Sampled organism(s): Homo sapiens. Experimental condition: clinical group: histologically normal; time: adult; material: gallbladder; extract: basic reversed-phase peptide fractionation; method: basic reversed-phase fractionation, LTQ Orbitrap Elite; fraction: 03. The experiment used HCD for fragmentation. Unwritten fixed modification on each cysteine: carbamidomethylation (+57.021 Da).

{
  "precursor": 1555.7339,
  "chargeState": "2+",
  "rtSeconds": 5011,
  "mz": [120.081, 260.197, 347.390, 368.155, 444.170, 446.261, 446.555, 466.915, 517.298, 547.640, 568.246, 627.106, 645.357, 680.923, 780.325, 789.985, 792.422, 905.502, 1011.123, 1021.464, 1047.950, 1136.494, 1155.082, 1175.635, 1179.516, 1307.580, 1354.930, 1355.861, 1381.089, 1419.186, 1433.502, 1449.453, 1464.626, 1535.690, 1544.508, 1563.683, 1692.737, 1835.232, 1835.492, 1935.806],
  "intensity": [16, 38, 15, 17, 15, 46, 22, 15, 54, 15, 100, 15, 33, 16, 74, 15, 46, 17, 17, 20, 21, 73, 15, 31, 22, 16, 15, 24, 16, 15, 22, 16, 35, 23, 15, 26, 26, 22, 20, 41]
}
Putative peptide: [-17.0265]-QANRDPDAGIDEAQVEQDAQALFQAGELK
Confidence: confident
Other possibilities: none in contention
Mods: cyclisation to pyroglutamate on the N-terminus
Elemental formula: C131H204N38O50
Theoretical neutral mass: 3109.4588 Da
Explained intensity: 63%
Bond coverage: 14 of 28
From protein: Annexin A5 (ANXA5, P08758)
Protein's organism: Homo sapiens
Residues the ladder does not order: Q1-D5, P6-D7, A8-I10, E12-Q14, Q17-D18, A19-A21, G26-E27, L28-K29
Identified fragments: b5 568.25 | b7 780.33 | b11 1136.49 | y5 517.30 | y7 792.42 | y4 446.26 | b18 1935.81 | y2 260.20 | b14 1464.63 | y6 645.36 | y11 1175.64 | b16 1692.74 | b15 1563.68 | b10 1021.46 | y8 905.50 | immonium F 120.08 | int DEAQ 444.17